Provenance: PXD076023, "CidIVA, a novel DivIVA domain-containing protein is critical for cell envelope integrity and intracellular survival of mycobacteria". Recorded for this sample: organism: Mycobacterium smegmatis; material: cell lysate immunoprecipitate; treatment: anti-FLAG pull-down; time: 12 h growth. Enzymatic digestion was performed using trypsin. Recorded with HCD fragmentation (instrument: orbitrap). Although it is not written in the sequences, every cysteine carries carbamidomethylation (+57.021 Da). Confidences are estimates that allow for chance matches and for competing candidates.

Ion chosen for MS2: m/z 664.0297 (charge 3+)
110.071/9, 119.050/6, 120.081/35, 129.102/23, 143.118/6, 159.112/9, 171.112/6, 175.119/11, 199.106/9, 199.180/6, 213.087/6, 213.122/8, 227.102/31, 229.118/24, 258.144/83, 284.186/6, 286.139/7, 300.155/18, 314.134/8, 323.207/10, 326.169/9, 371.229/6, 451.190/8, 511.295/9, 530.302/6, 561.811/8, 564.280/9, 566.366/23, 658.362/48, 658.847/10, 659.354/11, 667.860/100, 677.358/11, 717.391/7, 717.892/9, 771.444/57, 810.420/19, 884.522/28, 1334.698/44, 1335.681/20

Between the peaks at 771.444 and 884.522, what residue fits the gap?
Here the gap is 113.078, a match for leucine or isoleucine (L/I) with its residue mass of 113.084.

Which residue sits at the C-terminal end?
Arginine (R)

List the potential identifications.
SGLLDAVPDTHLLGAGAINR (prob. 99%)

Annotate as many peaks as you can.
667.860 y13++ | 258.144 b3+ | 771.444 y8+ | 658.362 y7+ | 1334.698 y13+ | 884.522 y9+ | 229.118 internal LD | 810.420 y16++ | 300.155 internal LDA | 659.354 y13-NH3++ | 677.358 internal PDTHLL | 175.119 y1+ | 658.847 y13-H2O++ | 511.295 y10++ | 717.892 y14++ M+1 | 110.071 imm. H | 451.190 internal PDTH | 314.134 internal PDT | 717.391 y14++ | 286.139 internal DAV | 213.087 internal PD | 530.302 y5+ | 371.229 b4+ | 143.118 internal GL-CO | 171.112 internal GL

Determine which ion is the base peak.
m/z 667.860: y13++, the last 13 residues (PDTHLLGAGAINR), charge 2+.

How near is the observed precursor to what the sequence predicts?
The deviation from the calculated m/z of 664.0287 is +1.5 ppm.